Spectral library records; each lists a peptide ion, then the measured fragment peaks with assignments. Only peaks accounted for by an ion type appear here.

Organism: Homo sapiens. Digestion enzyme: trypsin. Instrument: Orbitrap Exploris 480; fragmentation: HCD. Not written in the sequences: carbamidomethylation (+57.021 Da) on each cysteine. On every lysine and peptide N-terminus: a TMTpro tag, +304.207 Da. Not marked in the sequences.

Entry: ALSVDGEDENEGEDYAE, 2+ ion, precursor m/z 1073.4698
136.0758 (rel. 561) [imm. Y], 148.0607 (rel. 127) [y1], 187.0719 (rel. 115) [int GE], 207.1129 (rel. 123) [int YA-CO], 219.0977 (rel. 245) [y2], 226.0830 (rel. 123) [int EN-H2O],
235.1079 (rel. 97) [int YA], 244.0933 (rel. 169) [int EN], 245.0769 (rel. 244) [int ED], 251.1028 (rel. 243) [int DY-CO], 279.0978 (rel. 154) [int DY], 284.0873 (rel. 114) [int DGE-H2O],
301.1144 (rel. 70) [int NEG], 302.0981 (rel. 249) [int DGE], 305.2149 (rel. 164) [whole tag], 348.2577 (rel. 95) [a1], 376.2514 (rel. 475) [b1], 417.1252 (rel. 78) [int DGED],
431.1409 (rel. 97) [int GEDE], 461.3414 (rel. 91) [a2], 489.3359 (rel. 588) [b2], 548.3731 (rel. 124) [a3], 558.3569 (rel. 221) [b3-H2O], 576.3683 (rel. 729) [b3],
647.4407 (rel. 136) [a4], 657.4272 (rel. 223) [b4-H2O], 675.4366 (rel. 620) [b4], 790.4631 (rel. 999) [b5], 847.4857 (rel. 298) [b6], 948.5322 (rel. 97) [a7],
976.5255 (rel. 613) [b7], 1091.5569 (rel. 714) [b8], 1192.6061 (rel. 73) [a9], 1202.5781 (rel. 98) [b9-H2O], 1220.6030 (rel. 341) [b9], 1334.6406 (rel. 220) [b10]
ID confidence: confident

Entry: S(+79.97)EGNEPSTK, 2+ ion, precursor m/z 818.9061
305.2145 (rel. 135) [whole tag], 451.3199 (rel. 184) [y1], 503.2787 (rel. 110) [b2-H3PO4], 552.3677 (rel. 105) [y2], 560.3000 (rel. 35) [b3-H3PO4], 639.4000 (rel. 60) [y3],
674.3431 (rel. 120) [b4-H3PO4], 718.4415 (rel. 43) [y4-H2O], 736.4523 (rel. 721) [y4], 769.9191 (rel. 999) [p-H3PO4++], 772.3206 (rel. 19) [b4], 803.3853 (rel. 369) [b5-H3PO4],
847.4835 (rel. 70) [y5-H2O], 865.4949 (rel. 76) [y5], 900.4390 (rel. 25) [b6-H3PO4], 901.3604 (rel. 43) [b5], 987.4660 (rel. 49) [b7-H3PO4], 1036.5599 (rel. 100) [y7],
1088.5198 (rel. 51) [b8-H3PO4], 1147.6019 (rel. 24) [y8-H2O], 1165.6002 (rel. 44) [y8]
ID confidence: confident

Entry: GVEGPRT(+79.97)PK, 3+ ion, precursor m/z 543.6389
274.6899 (rel. 59) [y2++], 305.2145 (rel. 177) [whole tag], 362.2360 (rel. 121) [b1], 433.3096 (rel. 70) [a2], 450.7648 (rel. 175) [b6++], 451.3194 (rel. 230) [y1],
461.3040 (rel. 202) [b2], 471.2974 (rel. 217) [y6-H3PO4++], 492.2832 (rel. 818) [b7-H3PO4++], 510.9802 (rel. 968) [p-H3PO4+++], 540.8099 (rel. 93) [b8-H3PO4++], 541.2678 (rel. 85) [b7++],
548.3726 (rel. 999) [y2], 562.3519 (rel. 72) [a3], 590.3471 (rel. 463) [b3], 631.4090 (rel. 97) [y3-H3PO4], 647.3682 (rel. 246) [b4], 983.5610 (rel. 99) [b7-H3PO4]
ID confidence: confident

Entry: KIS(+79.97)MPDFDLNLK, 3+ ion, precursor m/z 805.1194
120.0808 (rel. 109) [imm. F], 305.2143 (rel. 436) [whole tag], 369.2613 (rel. 296) [b1++], 425.8037 (rel. 170) [b2++], 451.3199 (rel. 999) [y1], 460.3143 (rel. 427) [b3-H3PO4++],
475.1834 (rel. 137) [int PDFD], 525.8354 (rel. 610) [b4-H3PO4++], 564.4037 (rel. 532) [y2], 631.8752 (rel. 411) [b6-H3PO4++], 678.4483 (rel. 561) [y3], 737.5155 (rel. 236) [b1],
762.9216 (rel. 809) [b8-H3PO4++], 772.4598 (rel. 554) [p-H3PO4+++], 791.5303 (rel. 473) [y4], 819.4624 (rel. 203) [b9-H3PO4++], 850.6031 (rel. 112) [b2], 876.4861 (rel. 275) [b10-H3PO4++],
906.5659 (rel. 177) [y5], 919.6228 (rel. 142) [b3-H3PO4], 933.0283 (rel. 113) [b11-H3PO4++], 1050.6611 (rel. 147) [b4-H3PO4], 1053.6284 (rel. 307) [y6], 1265.7054 (rel. 363) [y8],
1465.7618 (rel. 113) [y10-H3PO4], 1578.8440 (rel. 81) [y11-H3PO4]
ID confidence: confident